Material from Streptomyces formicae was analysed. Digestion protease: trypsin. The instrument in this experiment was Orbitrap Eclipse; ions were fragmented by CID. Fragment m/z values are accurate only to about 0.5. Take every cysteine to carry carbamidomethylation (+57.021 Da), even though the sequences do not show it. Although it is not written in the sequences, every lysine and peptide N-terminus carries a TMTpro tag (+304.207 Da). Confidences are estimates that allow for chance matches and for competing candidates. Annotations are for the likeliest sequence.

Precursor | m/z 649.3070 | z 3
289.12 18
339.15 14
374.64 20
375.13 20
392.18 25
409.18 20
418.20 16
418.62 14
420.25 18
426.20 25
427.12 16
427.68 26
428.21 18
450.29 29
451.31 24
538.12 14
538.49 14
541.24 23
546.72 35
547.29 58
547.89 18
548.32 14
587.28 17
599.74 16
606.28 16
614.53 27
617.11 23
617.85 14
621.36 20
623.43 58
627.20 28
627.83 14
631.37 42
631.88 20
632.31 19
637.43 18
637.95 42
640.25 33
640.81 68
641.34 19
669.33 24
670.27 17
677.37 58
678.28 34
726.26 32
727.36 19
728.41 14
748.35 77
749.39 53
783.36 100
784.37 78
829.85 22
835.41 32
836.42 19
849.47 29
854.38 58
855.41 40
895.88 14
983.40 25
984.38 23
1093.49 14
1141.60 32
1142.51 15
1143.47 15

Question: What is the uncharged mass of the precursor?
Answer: 1944.899 Da, where the mass equals 3 times (m/z − 1.00728).

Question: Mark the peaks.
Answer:
  289.12 y3 +GGR
  426.20 y4 +H
  541.24 y5 +D
  669.33 y7 +GA
  726.26 y8 +G
  783.36 y9 +G
  854.38 y10 +A
  427.68 y10(2+)
  983.40 y11 +E
  599.74 y13(2+) +SQ
  420.25 b1 +D
  606.28 b2 +W
  677.37 b3 +A
  748.35 b4 +A
  835.41 b5 +S
  829.85 b14(2+)
  409.18 y4-NH3
  1093.49 y12-H2O
  392.18 a1 or y9(2+)
  727.36 y8 13C
  836.42 b5 13C
  855.41 y10 13C

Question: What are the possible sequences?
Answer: DWAASQEAGGGADHGGR, near certain, 99%

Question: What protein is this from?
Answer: D-alanyl-D-alanine carboxypeptidase (KY5_4447, A0A291QDD7), residues 70 to 86.

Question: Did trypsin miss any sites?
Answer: Missed sites: 0.